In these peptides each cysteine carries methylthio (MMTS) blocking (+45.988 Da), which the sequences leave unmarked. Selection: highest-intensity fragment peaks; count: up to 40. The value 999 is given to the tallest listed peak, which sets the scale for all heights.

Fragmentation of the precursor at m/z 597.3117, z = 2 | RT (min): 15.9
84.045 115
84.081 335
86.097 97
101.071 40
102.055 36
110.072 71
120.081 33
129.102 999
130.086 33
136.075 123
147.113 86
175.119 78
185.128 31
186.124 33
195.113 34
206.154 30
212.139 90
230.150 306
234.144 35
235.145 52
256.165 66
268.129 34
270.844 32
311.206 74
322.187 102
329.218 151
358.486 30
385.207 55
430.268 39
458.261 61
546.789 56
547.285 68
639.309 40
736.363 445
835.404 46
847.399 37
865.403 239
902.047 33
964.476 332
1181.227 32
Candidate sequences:
1. TKVEPTSEFR (almost certain, 99%)
Cleavages seen: 7 of 9; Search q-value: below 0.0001; Source protein: Transferrin (LOC103507800, A0A3Q0IQ54); Protein positions: 109-118
Peak labels: y1 at 175.119, y2 at 322.187, y5 at 639.309, y6 at 736.363, y7 at 865.403, y8 at 964.476, y9^2+ at 546.789, b2 at 230.150, b3 at 329.218, b4 at 458.261, y7-18 at 847.399, b2-18 at 212.139, b3-18 at 311.206, a4 at 430.268, imm(E-18) at 84.045, imm(K-17) at 84.081, imm(E) at 102.055, imm(F) at 120.081, y9^2+ isotope at 547.285

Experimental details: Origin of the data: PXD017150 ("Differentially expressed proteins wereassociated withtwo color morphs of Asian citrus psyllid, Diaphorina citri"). Organism(s): Diaphorina citri. The peptides result from digestion with trypsin. The mass spectrometer used for acquisition was Q Exactive.